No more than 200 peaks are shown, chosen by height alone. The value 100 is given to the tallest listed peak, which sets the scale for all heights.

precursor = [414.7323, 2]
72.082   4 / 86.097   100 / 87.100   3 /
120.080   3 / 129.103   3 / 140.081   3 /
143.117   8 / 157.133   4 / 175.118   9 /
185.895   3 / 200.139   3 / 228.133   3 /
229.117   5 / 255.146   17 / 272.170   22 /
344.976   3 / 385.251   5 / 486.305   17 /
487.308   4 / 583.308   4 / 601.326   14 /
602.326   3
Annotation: imm L/I = 86.097, y2 = 272.170, y2-NH3 = 255.146, y4 = 486.305, y5 = 601.326, y1 = 175.118, int. ID = 229.117, y3 = 385.251, y4 M+1 = 487.308, a3 = 200.139, b3 = 228.133, y5 M+1 = 602.326, imm L/I M+1 = 87.100
Candidate: GGIDTIPR
Confidence in the match: 99%
Mods: none
Monoisotopic mass: 827.4501 Da
Precursor mass error: -0.1 ppm
Bond coverage: 5 of 7
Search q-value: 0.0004
Species: Streptococcus pneumoniae
Stretches of unproven order: G1-I3

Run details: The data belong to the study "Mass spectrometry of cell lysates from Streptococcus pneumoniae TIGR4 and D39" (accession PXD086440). The study's record names Streptococcus pneumoniae TIGR4 and Streptococcus pneumoniae D39. Proteins were digested with trypsin. Instrument: Q Exactive HF; fragmentation: HCD.